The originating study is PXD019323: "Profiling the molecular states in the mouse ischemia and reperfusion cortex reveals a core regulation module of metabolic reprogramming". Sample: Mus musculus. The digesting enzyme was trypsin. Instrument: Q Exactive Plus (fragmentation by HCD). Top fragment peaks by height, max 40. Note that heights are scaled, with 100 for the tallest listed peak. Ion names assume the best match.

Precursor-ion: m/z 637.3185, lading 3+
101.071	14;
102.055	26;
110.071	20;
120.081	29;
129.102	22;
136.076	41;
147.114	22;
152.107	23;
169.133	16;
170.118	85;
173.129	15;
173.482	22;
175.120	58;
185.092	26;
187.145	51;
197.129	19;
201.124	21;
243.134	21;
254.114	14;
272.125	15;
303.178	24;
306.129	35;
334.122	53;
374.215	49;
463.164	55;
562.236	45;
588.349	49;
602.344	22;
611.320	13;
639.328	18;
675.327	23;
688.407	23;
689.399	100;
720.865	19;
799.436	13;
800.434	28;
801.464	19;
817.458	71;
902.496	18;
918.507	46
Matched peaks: 689.399 y5, 817.458 y6, 175.120 y1, 463.164 b3, 334.122 b2, 374.215 y3, 588.349 y4, 918.507 y7, 562.236 b4, 306.129 a2, 800.434 y6-NH3, 102.055 immonium E, 303.178 y2, 675.327 b5, 243.134 internal-LE, 101.071 immonium Q, 611.320 b5-CH4SO, 799.436 y6-H2O
Candidate: M[+15.9949]WEVLESTTQTK[+86.0368]AQR (90%)
Modifications: oxidation on M1 and hydroxyisobutyrylation on K12 | Molecular formula: C81H132N22O29S | Theoretical neutral mass: 1908.9251 Da | Precursor mass error: +4.5 ppm | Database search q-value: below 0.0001